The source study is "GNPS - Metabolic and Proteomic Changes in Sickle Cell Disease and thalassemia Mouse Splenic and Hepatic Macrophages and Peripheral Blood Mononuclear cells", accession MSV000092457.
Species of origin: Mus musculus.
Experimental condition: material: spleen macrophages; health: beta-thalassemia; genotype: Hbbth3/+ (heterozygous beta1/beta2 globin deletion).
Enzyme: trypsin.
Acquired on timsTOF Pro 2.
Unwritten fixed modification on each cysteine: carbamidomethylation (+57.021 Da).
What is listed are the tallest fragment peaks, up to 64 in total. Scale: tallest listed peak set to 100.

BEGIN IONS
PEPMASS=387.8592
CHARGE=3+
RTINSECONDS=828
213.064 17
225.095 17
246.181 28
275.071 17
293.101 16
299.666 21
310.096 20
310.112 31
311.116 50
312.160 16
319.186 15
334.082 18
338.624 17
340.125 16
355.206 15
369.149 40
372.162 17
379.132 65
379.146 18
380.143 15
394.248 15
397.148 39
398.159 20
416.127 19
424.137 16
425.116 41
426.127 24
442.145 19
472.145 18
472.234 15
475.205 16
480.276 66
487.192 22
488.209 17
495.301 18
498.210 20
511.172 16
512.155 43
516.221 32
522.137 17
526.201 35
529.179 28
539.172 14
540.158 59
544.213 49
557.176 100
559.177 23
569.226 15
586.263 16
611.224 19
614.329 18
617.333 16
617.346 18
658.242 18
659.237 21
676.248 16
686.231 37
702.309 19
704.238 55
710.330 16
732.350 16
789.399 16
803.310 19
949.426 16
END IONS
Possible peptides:
1. LVCGDHSFVK (prob. 90%)
PTMs: only the fixed ones
Calculated mass: 1160.5648 Da
Precursor error: -7.8 ppm
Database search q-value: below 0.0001
Precursor neutral mass: 1160.556 Da
Interpreted peaks:
ion	m/z
y2	246.181
y8²⁺	475.205
y4	480.276
y5	617.346
y7	789.399
y8	949.426